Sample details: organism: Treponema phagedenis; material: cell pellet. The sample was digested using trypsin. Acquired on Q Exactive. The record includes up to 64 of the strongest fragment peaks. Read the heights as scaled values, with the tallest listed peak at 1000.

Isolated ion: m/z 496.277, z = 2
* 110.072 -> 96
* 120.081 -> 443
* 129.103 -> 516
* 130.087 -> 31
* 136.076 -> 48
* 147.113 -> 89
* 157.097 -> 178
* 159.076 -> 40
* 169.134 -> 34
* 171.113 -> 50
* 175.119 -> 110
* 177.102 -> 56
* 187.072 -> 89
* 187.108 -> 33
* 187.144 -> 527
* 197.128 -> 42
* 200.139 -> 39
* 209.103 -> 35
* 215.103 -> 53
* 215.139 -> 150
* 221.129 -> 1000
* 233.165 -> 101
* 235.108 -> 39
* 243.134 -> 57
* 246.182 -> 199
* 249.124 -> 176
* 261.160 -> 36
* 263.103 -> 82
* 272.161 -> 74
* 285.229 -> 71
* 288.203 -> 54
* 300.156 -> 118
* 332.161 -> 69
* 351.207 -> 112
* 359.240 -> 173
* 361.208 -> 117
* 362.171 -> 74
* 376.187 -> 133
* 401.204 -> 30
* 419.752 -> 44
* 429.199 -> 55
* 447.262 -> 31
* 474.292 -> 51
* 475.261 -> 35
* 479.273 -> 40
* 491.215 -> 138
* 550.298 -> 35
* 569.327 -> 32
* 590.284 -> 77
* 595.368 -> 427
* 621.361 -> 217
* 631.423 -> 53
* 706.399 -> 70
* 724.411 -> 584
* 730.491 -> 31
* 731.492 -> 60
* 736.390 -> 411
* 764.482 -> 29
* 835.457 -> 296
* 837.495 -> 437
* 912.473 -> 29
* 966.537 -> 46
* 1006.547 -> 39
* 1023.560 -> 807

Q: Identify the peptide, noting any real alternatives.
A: GVVDFIDVK, 99%

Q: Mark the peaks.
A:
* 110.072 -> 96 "?"
* 120.081 -> 443 "immonium F"
* 129.103 -> 516 "a2+"
* 130.087 -> 31 "y1-NH3+"
* 136.076 -> 48 "?"
* 147.113 -> 89 "y1+"
* 157.097 -> 178 "b2+"
* 159.076 -> 40 "?"
* 169.134 -> 34 "?"
* 171.113 -> 50 "?"
* 175.119 -> 110 "?"
* 177.102 -> 56 "?"
* 187.072 -> 89 "?"
* 187.108 -> 33 "?"
* 187.144 -> 527 "?"
* 197.128 -> 42 "?"
* 200.139 -> 39 "?"
* 209.103 -> 35 "?"
* 215.103 -> 53 "?"
* 215.139 -> 150 "?"
* 221.129 -> 1000 "?"
* 233.165 -> 101 "?"
* 235.108 -> 39 "?"
* 243.134 -> 57 "?"
* 246.182 -> 199 "y2+"
* 249.124 -> 176 "?"
* 261.160 -> 36 "?"
* 263.103 -> 82 "?"
* 272.161 -> 74 "?"
* 285.229 -> 71 "?"
* 288.203 -> 54 "?"
* 300.156 -> 118 "?"
* 332.161 -> 69 "?"
* 351.207 -> 112 "?"
* 359.240 -> 173 "?"
* 361.208 -> 117 "y3+"
* 362.171 -> 74 "internal-VDF"
* 376.187 -> 133 "internal-DFI"
* 401.204 -> 30 "?"
* 419.752 -> 44 "?"
* 429.199 -> 55 "?"
* 447.262 -> 31 "?"
* 474.292 -> 51 "y4+"
* 475.261 -> 35 "?"
* 479.273 -> 40 "?"
* 491.215 -> 138 "internal-DFID"
* 550.298 -> 35 "?"
* 569.327 -> 32 "?"
* 590.284 -> 77 "?"
* 595.368 -> 427 "?"
* 621.361 -> 217 "y5+"
* 631.423 -> 53 "?"
* 706.399 -> 70 "?"
* 724.411 -> 584 "?"
* 730.491 -> 31 "?"
* 731.492 -> 60 "?"
* 736.390 -> 411 "y6+"
* 764.482 -> 29 "?"
* 835.457 -> 296 "y7+"
* 837.495 -> 437 "?"
* 912.473 -> 29 "?"
* 966.537 -> 46 "?"
* 1006.547 -> 39 "?"
* 1023.560 -> 807 "?"
Further peaks fit a co-eluting peptide: TFTLGEIEVHALR (3+), giving 175.12 (y1+); 249.12 (b2+); 288.20 (y2+); 359.24 (y3+); 595.37 (y5+); 724.41 (y6+); 837.50 (y7+); 966.54 (y8+); 1023.56 (y9+)